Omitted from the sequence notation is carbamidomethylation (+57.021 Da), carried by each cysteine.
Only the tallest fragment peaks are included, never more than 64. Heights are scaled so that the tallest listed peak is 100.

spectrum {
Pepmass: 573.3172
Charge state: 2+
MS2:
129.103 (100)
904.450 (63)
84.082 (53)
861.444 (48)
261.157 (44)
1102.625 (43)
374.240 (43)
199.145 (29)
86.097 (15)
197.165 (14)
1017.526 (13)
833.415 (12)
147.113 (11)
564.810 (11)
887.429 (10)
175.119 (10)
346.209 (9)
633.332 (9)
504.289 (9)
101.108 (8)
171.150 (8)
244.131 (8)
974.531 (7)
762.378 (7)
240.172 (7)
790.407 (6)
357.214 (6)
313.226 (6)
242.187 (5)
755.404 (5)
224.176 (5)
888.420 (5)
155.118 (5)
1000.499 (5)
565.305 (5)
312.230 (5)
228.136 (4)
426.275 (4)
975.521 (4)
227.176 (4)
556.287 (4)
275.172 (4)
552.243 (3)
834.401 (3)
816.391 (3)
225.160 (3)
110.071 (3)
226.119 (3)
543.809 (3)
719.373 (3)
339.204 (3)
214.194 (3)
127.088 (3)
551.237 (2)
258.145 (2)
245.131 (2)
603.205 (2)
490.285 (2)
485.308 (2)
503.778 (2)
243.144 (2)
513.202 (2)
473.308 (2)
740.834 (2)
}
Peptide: KIAAEEGK[Carbamyl]TR
Certainty: very likely
Not ruled out: none found
Precursor error: -0.2 ppm | Bonds covered: 7 of 9 | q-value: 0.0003 | Precursor neutral mass: 1144.620 Da | Stretches of unproven order: G7-T9
Ion assignments: {"84.08": "immonium K-NH3", "86.10": "immonium L/I", "101.11": "a(1)", "175.12": "y(1)", "214.19": "a(2)", "224.18": "b(2)-H2O", "225.16": "b(2)-NH3", "242.19": "b(2)", "313.23": "b(3)", "504.29": "y(4)", "564.81": "prec-NH3 2+", "633.33": "y(5)", "762.38": "y(6)", "816.39": "y(7)-NH3", "833.42": "y(7)", "887.43": "y(8)-NH3", "904.45": "y(8)", "1000.50": "y(9)-NH3", "1017.53": "y(9)"}

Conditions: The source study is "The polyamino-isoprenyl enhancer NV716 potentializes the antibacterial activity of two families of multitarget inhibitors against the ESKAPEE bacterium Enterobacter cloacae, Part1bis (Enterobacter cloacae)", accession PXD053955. This one is from Enterobacter cloacae. enzyme=trypsin. Data were collected on Q Exactive Plus. Where isotope peaks gave a fragment's charge, it was converted to its singly charged m/z.